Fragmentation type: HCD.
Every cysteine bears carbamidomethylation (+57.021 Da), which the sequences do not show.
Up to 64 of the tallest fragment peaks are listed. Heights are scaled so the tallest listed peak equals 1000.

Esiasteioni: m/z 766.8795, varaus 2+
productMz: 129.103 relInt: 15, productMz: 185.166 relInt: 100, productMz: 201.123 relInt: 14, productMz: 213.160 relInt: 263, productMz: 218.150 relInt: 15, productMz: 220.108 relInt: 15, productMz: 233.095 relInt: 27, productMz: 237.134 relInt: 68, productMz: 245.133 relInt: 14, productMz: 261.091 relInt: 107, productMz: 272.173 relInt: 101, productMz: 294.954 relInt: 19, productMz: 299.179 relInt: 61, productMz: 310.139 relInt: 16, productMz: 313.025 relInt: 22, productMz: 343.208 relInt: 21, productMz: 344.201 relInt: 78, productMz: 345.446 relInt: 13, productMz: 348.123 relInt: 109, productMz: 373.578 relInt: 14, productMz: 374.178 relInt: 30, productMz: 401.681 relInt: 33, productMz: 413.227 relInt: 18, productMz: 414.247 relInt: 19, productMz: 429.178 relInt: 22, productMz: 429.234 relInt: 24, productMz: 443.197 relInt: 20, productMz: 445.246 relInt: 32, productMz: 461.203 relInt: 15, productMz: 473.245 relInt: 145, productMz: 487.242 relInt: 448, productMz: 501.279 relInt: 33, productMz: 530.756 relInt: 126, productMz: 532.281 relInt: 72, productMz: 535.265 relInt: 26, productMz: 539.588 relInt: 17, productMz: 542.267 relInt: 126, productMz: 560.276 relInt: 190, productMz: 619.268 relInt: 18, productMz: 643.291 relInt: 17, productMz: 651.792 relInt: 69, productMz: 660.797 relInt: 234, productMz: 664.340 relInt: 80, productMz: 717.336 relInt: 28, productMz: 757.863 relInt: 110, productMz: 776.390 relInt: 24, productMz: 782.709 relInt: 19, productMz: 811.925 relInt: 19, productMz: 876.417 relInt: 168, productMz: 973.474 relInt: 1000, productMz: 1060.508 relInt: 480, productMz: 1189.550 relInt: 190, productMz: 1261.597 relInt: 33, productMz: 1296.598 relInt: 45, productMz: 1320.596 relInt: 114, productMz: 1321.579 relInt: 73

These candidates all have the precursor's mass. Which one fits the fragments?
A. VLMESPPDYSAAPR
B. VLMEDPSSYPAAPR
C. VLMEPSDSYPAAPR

A, which is VLMESPPDYSAAPR.

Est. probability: 0.90
Matched peaks: 272.173 (y2 +PR) | 343.208 (y3 +A) | 414.247 (y4 +A) | 501.279 (y5 +S) | 664.340 (y6 +Y) | 876.417 (y8 +PD) | 973.474 (y9 +P) | 487.242 (y9++) | 1060.508 (y10 +S) | 530.756 (y10++) | 1189.550 (y11 +E) | 1320.596 (y12 +M) | 660.797 (y12++) | 717.336 (y13++ +L) | 213.160 (b2 +VL) | 344.201 (b3 +M) | 473.245 (b4 +E) | 560.276 (b5 +S) | 1261.597 (b12) | 651.792 (y12-H2O++) | 542.267 (b5-H2O) | 185.166 (a2) | 445.246 (a4) | 532.281 (a5) | 757.863 (p-H2O++) | 233.095 (int ME-CO) | 245.133 (int LM) | 261.091 (int ME) | 310.139 (int PPD) | 348.123 (int MES) | 374.178 (int LME)